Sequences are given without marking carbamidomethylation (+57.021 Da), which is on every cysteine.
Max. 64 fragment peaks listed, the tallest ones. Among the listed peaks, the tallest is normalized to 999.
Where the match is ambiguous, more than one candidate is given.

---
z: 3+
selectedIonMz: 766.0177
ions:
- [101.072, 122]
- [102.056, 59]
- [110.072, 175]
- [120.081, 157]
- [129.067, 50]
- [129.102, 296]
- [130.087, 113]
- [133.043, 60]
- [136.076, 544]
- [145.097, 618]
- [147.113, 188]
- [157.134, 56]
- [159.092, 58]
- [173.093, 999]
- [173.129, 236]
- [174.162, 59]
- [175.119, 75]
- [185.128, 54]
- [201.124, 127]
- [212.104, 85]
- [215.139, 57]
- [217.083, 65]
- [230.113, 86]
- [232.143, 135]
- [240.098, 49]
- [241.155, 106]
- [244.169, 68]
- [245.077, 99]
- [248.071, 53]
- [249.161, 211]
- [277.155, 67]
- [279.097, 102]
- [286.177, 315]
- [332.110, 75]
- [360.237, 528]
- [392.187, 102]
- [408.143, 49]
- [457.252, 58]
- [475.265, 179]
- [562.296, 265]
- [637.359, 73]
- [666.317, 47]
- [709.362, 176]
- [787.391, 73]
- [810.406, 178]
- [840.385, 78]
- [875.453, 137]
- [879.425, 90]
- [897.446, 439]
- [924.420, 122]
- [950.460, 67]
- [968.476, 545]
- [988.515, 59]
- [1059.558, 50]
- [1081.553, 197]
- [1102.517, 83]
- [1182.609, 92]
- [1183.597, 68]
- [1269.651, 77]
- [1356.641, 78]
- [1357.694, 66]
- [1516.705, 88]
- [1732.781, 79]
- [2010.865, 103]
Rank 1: TALYDESCSSTLASTFSN(deam)GRK - firm
Mods: deamidation on N18; Formula: C95H150N26O38S; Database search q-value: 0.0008; Source protein: Neuroendocrine convertase 2 (Pcsk2, P28841); Residues: 339-359; Organism: Rattus norvegicus; Order taken from the database: T1-A2, E6-S7, C8-S9, G19-R20
Peak identities: 102.056 imm. E | 120.081 imm. F | 129.102 y1-H2O | 130.087 y1-NH3 | 133.043 imm. C(cam) | 136.076 imm. Y | 145.097 a2 | 147.113 y1 | 157.134 internal AL-CO | 173.093 b2 | 185.128 internal AL | 215.139 internal TL | 217.083 internal ES | 245.077 internal DE | 248.071 internal SC | 249.161 internal LY-CO | 277.155 internal LY | 279.097 internal YD | 286.177 b3 | 332.110 internal DES | 360.237 y3 | 408.143 internal YDE | 457.252 y4-H2O | 475.265 y4 | 562.296 y5 | 709.362 y6 | 810.406 y7 | 879.425 y8-H2O | 897.446 y8 | 924.420 y17++ | 950.460 y9-H2O | 968.476 y9 | 1081.553 y10 | 1182.609 y11 | 1269.651 y12 | 1516.705 y14 | 1732.781 y16 | 2010.865 y18

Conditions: Sample: Rattus norvegicus. Enzymatic digestion was performed using trypsin. Note that the instrument was Q Exactive HF-X. The software merged each recognised isotope cluster into one peak at charge 1.